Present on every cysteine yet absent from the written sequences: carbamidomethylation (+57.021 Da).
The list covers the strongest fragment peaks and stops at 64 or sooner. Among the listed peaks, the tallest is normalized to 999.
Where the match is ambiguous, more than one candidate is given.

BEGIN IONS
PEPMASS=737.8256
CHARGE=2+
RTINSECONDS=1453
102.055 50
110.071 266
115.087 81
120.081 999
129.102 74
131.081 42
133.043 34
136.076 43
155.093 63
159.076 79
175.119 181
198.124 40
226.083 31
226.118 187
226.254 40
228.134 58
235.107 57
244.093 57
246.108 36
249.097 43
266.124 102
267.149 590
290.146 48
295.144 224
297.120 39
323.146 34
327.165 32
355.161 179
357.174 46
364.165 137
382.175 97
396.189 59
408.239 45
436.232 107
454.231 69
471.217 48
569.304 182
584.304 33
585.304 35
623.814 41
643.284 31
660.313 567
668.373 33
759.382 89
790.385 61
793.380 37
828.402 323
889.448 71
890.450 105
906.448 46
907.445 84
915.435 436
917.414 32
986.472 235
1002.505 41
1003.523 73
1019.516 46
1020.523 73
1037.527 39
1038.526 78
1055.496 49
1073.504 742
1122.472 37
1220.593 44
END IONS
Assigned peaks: nothing assigned
Possible peptides: not identified
Neutral mass: 1473.637 Da

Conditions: Digest: trypsin. MS/MS acquired on Orbitrap Exploris 480.